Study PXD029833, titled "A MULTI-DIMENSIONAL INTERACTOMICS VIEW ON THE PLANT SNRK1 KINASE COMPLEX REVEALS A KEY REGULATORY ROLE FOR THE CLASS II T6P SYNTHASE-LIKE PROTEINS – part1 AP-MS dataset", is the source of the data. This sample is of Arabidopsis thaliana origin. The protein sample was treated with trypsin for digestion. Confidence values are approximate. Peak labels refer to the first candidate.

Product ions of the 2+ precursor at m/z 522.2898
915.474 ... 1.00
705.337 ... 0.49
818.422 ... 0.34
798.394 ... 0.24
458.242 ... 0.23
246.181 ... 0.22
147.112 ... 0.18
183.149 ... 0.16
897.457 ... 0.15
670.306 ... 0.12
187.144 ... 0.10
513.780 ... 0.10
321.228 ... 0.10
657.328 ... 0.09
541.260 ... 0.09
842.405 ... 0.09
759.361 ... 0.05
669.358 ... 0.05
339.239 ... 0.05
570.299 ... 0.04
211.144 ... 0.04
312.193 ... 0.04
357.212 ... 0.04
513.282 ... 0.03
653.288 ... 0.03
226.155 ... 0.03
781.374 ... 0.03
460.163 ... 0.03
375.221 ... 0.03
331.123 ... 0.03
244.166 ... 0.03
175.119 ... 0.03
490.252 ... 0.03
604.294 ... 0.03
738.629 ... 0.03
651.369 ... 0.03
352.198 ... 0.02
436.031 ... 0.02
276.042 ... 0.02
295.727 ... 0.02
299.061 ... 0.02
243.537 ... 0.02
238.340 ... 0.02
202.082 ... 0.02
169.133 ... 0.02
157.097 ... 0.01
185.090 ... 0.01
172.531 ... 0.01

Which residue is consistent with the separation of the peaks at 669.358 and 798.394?
The peaks are 129.036 apart, matching glutamate (E) with residue mass 129.043.

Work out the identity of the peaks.
147.112 y1, 246.181 y2, 375.221 y3, 490.252 y4, 604.294 y5, 705.337 y6, 818.422 y7, 915.474 y8, 458.242 y8++, 226.155 b2, 339.239 b3, 669.358 b6, 798.394 b7, 897.457 b8, 357.212 y3-H2O, 321.228 b3-H2O, 781.374 b7-NH3, 513.282 p-H2O++, 513.780 p-NH3++, 183.149 internal PI-CO, 211.144 internal PI, 312.193 internal PIT, 331.123 internal TND, 460.163 internal TNDE, 541.260 internal PITND, 670.306 internal PITNDE

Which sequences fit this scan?
KPITNDEVK
Confidence: 0.99
Competing matches: none

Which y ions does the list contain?
y1, y2, y3, y4, y5, y6, y7 and y8.

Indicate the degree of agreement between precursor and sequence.
Referenced to the computed m/z of 522.2902, the error is -0.8 ppm.